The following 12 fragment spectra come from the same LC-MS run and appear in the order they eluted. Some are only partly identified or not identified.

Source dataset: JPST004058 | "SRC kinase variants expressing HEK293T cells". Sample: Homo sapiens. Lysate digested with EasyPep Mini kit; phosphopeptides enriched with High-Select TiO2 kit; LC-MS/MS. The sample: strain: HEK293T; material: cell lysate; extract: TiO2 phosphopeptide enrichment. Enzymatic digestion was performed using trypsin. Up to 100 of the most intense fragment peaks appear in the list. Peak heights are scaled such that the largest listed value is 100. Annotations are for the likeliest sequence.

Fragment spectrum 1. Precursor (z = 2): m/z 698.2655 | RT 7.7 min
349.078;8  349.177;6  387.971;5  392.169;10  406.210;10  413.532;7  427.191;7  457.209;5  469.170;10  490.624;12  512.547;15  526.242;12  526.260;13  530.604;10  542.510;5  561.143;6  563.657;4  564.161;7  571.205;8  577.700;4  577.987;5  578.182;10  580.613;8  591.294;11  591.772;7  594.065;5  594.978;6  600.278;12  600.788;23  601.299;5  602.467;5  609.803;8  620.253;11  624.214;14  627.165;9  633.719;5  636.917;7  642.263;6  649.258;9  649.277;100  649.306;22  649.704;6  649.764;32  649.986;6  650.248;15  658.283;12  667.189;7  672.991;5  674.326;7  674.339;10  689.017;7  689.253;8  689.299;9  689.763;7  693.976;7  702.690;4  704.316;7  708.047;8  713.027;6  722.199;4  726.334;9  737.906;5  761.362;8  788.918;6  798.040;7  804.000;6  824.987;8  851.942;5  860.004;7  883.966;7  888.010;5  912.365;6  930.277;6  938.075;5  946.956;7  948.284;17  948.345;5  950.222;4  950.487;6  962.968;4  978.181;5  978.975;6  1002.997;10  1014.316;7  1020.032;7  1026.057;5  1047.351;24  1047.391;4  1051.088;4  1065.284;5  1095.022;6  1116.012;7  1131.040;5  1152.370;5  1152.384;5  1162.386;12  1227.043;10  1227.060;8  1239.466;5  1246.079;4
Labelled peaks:
349.18: y3+
674.34: y6+
1152.38: y10+
722.20: b6+
948.28: b8+
1047.35: b9+
1162.39: b10+
457.21: b5-H3PO4+
624.21: b6-H3PO4+
930.28: b8-H2O+
649.28: parent-H3PO4++
689.25: parent-H2O++
689.76: parent-NH3++
Peptide call: SRSGS(+79.97)S(+79.97)PEVDSK (50%); SRS(+79.97)GSS(+79.97)PEVDSK (25%); S(+79.97)RSGSS(+79.97)PEVDSK (10%); SRS(+79.97)GS(+79.97)SPEVDSK (10%)
Positional isomers that this scan does not fully resolve.
Organism: Homo sapiens

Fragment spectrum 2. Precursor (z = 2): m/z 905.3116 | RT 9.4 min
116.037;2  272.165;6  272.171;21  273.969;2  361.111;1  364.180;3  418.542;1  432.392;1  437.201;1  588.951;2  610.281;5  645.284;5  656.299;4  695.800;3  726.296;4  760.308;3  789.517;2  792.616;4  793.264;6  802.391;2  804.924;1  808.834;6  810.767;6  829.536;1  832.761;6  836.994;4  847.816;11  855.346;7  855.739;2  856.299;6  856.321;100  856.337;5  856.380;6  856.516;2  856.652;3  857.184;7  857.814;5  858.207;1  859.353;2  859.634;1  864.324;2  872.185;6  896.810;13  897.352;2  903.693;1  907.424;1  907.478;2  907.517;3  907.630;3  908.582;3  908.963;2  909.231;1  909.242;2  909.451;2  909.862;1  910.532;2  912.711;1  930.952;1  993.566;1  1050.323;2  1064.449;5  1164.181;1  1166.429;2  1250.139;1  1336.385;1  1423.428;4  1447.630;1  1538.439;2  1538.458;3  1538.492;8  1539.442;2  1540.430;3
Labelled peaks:
272.17: y2+
645.28: y5+
760.31: y6+
793.26: y12++
1050.32: b8+
1423.43: b11+
1538.44: b12+
656.30: b6-H3PO4+
856.32: parent-H3PO4++
896.81: parent-NH3++
1539.44: b12+ iso1
Peptide call: HSS(+79.97)PHQS(+79.97)EDEEDPR (80%); HS(+79.97)SPHQS(+79.97)EDEEDPR (5%)
Positional isomers that this scan does not fully resolve.
Organism: Homo sapiens

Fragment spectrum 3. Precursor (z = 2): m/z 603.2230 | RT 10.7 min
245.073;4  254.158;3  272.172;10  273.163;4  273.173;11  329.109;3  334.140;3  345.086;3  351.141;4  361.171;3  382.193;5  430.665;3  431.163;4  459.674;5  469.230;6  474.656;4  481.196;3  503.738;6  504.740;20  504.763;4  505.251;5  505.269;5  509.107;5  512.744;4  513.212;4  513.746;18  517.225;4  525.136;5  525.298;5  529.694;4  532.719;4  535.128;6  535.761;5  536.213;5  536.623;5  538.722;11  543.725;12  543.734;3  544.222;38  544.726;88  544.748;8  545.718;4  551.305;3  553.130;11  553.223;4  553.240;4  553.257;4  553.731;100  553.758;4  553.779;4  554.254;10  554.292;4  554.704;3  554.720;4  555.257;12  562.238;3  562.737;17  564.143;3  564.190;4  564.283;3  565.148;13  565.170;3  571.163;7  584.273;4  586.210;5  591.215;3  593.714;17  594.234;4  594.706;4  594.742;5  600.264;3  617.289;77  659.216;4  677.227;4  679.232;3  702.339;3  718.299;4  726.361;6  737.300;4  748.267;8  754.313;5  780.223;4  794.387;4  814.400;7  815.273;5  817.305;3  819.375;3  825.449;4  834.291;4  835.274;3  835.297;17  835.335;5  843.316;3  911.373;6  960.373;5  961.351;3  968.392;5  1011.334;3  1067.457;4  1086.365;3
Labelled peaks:
617.29: y5+
430.67: y6++
961.35: y7+
481.20: y7++
245.07: b2+
600.26: y5-NH3+
529.69: y8-H2O++
594.71: parent-NH3++
Peptide call: EDTY(+79.97)PEESR (60%); EDT(+79.97)YPEESR (10%)
Positional isomers that this scan does not fully resolve.

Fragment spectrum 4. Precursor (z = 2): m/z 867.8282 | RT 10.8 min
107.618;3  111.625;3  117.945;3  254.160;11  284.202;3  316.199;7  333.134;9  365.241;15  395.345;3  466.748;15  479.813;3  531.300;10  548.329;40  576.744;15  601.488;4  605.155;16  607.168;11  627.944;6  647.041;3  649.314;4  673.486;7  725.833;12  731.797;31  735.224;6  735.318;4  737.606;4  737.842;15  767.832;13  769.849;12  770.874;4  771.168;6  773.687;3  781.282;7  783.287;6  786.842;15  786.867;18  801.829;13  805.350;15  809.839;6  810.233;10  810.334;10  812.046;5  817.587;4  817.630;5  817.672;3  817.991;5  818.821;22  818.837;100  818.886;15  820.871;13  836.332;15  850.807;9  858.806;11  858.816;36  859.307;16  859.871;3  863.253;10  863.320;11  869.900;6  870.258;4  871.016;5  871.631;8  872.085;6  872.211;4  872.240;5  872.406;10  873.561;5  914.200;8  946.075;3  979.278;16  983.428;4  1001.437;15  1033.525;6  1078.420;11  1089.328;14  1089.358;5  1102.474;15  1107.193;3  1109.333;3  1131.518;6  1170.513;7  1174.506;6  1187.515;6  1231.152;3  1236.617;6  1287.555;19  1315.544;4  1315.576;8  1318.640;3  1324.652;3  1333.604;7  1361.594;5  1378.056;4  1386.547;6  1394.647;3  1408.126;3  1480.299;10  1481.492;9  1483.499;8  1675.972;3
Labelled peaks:
605.16: y5+
863.25: y7+
1089.36: y9+
1481.49: y12+
254.16: b2+
872.41: b7+
1001.44: b8+
1187.52: b10+
1315.58: b11+
731.80: b12++
548.33: b5-H3PO4+
983.43: b8-H2O+
818.84: parent-H3PO4++
858.82: parent-H2O++
859.31: parent-NH3++
Peptide call: RPPKS(+79.97)PEEEGQM(+15.99)S(+79.97)S (95%)
Elemental formula: C63H105N19O32P2S
Monoisotopic mass: 1733.6369 Da
Organism: Homo sapiens

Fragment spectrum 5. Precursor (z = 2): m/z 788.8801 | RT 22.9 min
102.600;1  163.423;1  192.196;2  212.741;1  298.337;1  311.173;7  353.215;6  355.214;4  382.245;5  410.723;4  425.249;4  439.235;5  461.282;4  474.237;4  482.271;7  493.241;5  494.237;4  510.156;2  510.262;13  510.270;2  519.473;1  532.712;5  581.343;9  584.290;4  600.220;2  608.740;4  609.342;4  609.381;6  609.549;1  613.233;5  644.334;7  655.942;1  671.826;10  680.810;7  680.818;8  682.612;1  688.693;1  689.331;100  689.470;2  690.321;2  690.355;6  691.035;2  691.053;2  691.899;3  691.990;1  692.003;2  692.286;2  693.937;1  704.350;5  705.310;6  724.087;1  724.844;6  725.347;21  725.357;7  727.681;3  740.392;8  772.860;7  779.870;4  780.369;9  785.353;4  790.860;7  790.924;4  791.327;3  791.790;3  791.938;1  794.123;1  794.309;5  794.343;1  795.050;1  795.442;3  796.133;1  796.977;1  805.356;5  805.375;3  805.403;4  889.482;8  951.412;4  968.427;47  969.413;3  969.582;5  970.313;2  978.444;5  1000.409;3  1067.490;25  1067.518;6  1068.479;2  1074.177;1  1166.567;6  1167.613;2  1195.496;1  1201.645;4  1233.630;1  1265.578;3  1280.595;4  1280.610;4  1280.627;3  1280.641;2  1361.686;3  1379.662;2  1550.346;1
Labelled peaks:
461.28: y4+
805.36: y6+
968.43: y7+
1067.49: y8+
1166.57: y9+
1280.61: y10+
689.33: y11++
724.84: y12++
510.27: b6+
609.34: b7+
951.41: y7-NH3+
680.82: y11-NH3++
493.24: b6-NH3+
482.27: a6+
581.34: a7+
779.87: parent-H2O++
780.37: parent-NH3++
311.17: PNV internal
Peptide call: GAAPNVVYTY(+79.97)TGKR (95%)
Elemental formula: C67H106N19O23P
Monoisotopic mass: 1575.7447 Da
Organism: Homo sapiens

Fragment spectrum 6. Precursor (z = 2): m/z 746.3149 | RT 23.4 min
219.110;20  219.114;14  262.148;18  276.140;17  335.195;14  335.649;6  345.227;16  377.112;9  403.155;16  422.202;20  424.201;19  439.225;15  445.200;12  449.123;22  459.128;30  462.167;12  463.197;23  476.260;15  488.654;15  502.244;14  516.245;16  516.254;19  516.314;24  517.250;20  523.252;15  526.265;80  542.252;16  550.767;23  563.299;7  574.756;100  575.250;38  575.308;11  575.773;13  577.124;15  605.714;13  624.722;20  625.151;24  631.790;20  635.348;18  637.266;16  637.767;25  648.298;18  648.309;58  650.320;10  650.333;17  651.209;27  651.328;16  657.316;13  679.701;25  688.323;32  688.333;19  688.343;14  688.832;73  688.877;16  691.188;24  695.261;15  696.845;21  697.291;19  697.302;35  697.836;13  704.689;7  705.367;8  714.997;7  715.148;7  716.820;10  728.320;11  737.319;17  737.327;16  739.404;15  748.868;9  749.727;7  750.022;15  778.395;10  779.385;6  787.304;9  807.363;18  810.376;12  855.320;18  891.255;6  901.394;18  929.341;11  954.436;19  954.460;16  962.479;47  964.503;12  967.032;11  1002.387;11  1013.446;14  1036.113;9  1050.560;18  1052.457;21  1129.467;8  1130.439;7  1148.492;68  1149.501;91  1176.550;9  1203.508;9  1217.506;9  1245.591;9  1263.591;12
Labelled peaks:
345.23: y3+
476.26: y4+
563.30: y5+
650.33: y6+
778.40: y7+
962.48: y9+
1129.47: y10+
637.27: y12++
219.11: b2+
929.34: b9+
424.20: y8-H2O++
516.25: y10-H3PO4++
1148.49: b12-H3PO4+
737.32: parent-H2O++
1149.50: b12-H3PO4+ iso1
Peptide call: FAGSS(+79.97)PSQSSMVAR (90%)
Elemental formula: C58H95N18O24PS
Monoisotopic mass: 1490.6225 Da
Organism: Homo sapiens

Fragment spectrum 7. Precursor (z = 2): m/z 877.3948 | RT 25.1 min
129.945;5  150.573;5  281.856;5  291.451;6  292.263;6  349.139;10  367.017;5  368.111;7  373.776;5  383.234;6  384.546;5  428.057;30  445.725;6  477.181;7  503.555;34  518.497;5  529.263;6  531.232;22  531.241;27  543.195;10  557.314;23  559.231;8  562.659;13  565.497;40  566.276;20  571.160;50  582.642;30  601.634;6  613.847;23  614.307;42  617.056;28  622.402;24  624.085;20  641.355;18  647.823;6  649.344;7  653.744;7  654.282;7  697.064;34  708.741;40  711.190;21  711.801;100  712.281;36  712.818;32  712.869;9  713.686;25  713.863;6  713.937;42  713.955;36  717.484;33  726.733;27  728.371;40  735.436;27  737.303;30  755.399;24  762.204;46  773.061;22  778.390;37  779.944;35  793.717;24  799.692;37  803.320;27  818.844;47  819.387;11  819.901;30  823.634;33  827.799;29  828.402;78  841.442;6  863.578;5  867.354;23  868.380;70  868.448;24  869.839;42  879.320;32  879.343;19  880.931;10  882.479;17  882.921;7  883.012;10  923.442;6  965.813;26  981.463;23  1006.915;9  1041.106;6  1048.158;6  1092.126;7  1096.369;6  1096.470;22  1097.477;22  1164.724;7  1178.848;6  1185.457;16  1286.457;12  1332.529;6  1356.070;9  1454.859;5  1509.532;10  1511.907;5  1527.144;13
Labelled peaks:
557.31: y4+
868.38: y7+
981.46: y8+
1096.47: y9+
647.82: y11++
559.23: b5+
649.34: y12-H3PO4++
531.24: a5+
828.40: parent-H3PO4++
1097.48: y9+ iso1
Peptide call: EDNTVVDIGSS(+79.97)PERR (70%); EDNTVVDIGS(+79.97)SPERR (20%)
Positional isomers that this scan does not fully resolve.
Organism: Homo sapiens

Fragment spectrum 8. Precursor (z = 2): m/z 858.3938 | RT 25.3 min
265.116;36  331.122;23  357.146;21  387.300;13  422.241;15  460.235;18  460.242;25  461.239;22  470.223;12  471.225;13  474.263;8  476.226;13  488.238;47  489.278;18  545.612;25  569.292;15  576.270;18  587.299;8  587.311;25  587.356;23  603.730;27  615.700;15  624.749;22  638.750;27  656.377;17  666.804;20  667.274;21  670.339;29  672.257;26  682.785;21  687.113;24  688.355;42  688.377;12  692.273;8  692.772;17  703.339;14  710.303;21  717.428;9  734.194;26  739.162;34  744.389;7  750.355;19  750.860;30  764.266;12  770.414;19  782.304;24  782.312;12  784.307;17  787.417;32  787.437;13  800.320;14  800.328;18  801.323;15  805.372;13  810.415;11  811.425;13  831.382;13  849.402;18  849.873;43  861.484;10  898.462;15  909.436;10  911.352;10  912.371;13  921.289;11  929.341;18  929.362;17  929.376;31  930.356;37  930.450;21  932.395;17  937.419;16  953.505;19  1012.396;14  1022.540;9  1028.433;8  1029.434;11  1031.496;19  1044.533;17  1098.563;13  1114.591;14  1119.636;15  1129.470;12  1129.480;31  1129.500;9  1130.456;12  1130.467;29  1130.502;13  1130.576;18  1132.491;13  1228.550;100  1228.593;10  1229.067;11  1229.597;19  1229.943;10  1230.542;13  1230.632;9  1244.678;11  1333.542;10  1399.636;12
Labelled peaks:
672.26: y6+
800.32: y7+
929.36: y8+
1028.43: y9+
1129.48: y10+
1228.55: y11+
750.36: y14++
488.24: b5+
587.30: b6+
688.36: b7+
787.42: b8+
1044.53: b10+
1228.59: b12+
782.31: y7-H2O+
831.38: y8-H3PO4+
911.35: y8-H2O+
930.45: y9-H3PO4+
1031.50: y10-H3PO4+
1130.58: y11-H3PO4+
357.15: b4-H2O+
470.22: b5-H2O+
569.29: b6-H2O+
670.34: b7-H2O+
898.46: b9-H2O+
460.24: a5+
849.87: parent-NH3++
750.86: y14++ iso1
1029.43: y9+ iso1
Peptide call: TDTGIVTVEQSPS(+79.97)SSK (35%); TDTGIVTVEQSPSSS(+79.97)K (25%); TDTGIVTVEQSPSS(+79.97)SK (20%); TDTGIVTVEQS(+79.97)PSSSK (15%)
Positional isomers that this scan does not fully resolve.
Organism: Homo sapiens

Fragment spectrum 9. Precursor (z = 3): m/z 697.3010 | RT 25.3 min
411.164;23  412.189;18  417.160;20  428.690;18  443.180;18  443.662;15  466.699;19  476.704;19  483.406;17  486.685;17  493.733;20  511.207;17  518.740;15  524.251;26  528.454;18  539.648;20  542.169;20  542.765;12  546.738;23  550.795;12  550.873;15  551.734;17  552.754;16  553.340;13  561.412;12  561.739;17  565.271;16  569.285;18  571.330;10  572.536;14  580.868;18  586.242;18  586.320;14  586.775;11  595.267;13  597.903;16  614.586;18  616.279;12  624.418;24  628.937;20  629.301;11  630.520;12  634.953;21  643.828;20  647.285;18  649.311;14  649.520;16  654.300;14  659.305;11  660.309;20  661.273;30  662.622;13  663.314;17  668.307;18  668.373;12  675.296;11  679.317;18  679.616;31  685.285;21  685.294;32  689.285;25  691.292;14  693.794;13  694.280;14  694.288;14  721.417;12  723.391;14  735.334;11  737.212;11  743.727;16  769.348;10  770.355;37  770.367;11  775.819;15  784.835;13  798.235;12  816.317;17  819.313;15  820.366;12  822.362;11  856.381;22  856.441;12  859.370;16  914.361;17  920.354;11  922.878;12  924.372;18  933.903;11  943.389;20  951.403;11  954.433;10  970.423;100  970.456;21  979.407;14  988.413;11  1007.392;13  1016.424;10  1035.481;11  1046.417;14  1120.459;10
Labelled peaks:
411.16: y3+
524.25: y4+
668.31: y6+
769.35: y7+
856.38: y8+
428.69: y8++
970.42: y9+
629.30: y12++
859.37: y16++
951.40: y18++
417.16: b8++
920.35: b9+
1007.39: b10+
1120.46: b11+
661.27: b13++
476.70: y9-H2O++
735.33: b8-H3PO4+
822.36: b9-H3PO4+
551.73: b11-H2O++
691.29: parent-H2O+++
Peptide call: STPSHGS(+79.97)VSSLNSTGSLS(+79.97)PK (60%); STPS(+79.97)HGSVSSLNSTGSLS(+79.97)PK (15%); STPSHGSVS(+79.97)SLNSTGSLS(+79.97)PK (10%)
Positional isomers that this scan does not fully resolve.
Organism: Homo sapiens

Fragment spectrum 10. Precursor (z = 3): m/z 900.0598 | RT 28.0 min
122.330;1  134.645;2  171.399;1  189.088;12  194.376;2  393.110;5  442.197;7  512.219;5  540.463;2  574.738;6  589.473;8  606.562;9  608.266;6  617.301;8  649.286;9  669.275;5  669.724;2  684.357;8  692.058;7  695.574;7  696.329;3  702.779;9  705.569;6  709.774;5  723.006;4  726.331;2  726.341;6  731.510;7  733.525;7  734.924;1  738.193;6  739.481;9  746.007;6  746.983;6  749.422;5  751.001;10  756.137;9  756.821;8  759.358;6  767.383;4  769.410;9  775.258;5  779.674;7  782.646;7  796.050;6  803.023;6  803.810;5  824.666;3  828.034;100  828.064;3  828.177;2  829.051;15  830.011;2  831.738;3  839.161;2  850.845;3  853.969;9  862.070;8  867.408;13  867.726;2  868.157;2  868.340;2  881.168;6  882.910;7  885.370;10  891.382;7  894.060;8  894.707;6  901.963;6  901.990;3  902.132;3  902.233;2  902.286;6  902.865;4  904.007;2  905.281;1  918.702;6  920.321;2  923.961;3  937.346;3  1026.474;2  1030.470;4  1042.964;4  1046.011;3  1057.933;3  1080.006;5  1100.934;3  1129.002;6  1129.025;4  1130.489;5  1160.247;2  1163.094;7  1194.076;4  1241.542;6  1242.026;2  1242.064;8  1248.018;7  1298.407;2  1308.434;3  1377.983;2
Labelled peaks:
867.41: y7+
1129.00: y20++
1241.54: y22++
442.20: b4+
1248.02: b22++
1080.01: y20-H3PO4++
608.27: b6-H2O+
189.09: a2+
894.06: parent-H2O+++
Peptide call: SEPQSPTEELSEAETESKPQT(+79.97)EGK (30%); SEPQS(+79.97)PTEELSEAETESKPQTEGK (10%); SEPQSPTEELSEAETES(+79.97)KPQTEGK (10%)
Positional isomers that this scan does not fully resolve.

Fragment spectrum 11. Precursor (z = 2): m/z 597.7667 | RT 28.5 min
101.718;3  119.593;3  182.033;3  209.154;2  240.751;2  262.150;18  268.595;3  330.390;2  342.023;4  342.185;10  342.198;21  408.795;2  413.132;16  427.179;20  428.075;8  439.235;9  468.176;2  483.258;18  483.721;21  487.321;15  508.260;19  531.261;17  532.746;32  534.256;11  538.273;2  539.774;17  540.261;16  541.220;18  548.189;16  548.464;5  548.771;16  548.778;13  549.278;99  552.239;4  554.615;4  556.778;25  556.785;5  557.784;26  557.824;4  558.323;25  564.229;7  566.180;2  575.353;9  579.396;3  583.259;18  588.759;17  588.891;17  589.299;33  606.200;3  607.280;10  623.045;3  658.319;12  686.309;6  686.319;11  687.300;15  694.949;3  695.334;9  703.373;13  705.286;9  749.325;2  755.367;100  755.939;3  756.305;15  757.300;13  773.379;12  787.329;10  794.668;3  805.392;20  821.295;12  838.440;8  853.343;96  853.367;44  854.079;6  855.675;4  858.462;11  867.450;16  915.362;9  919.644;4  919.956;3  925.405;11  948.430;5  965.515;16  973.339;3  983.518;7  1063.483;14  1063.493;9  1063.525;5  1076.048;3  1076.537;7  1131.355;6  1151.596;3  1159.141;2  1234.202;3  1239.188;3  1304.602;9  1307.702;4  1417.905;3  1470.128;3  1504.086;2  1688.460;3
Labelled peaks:
262.15: y2+
589.30: y5+
756.31: y6+
853.34: y7+
427.18: y7++
483.72: y8++
1063.48: y9+
342.19: b3+
439.24: b4+
658.32: y6-H3PO4+
755.37: y7-H3PO4+
948.43: y8-H2O+
965.52: y9-H3PO4+
483.26: y9-H3PO4++
508.26: b5-H3PO4+
915.36: b8-H2O+
548.78: parent-H3PO4++
588.76: parent-H2O++
Peptide call: MPLPS(+79.97)PTESR (99%)
Elemental formula: C47H80N13O19PS
Monoisotopic mass: 1193.5152 Da
Organism: Homo sapiens

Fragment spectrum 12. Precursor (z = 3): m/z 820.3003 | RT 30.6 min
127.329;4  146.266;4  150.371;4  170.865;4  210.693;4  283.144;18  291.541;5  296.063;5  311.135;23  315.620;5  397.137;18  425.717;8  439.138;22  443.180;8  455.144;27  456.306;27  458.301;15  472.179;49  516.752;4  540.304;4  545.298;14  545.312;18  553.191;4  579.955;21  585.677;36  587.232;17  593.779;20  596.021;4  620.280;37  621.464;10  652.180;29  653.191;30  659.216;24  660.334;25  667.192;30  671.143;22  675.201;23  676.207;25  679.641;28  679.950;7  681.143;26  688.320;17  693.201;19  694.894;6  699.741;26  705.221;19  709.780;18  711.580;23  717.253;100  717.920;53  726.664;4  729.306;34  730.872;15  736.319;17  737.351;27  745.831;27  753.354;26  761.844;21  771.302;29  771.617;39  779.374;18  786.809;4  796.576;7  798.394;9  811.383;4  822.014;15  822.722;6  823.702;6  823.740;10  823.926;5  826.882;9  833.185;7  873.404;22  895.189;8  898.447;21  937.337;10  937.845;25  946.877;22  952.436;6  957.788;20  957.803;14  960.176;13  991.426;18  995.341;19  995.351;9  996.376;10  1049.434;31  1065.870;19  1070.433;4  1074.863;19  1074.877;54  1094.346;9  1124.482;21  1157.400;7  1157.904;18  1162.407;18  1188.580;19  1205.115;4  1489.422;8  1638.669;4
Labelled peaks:
545.30: y5+
660.33: y6+
898.45: y8+
937.34: y14++
1074.88: y16++
311.14: b2+
957.79: b13++
779.37: y7-H2O+
1065.87: y16-H2O++
283.14: a2+
443.18: a3+
Peptide call: FYC(+57.02)DY(+79.97)C(+57.02)DTY(+79.97)LTHDSPSVR (80%)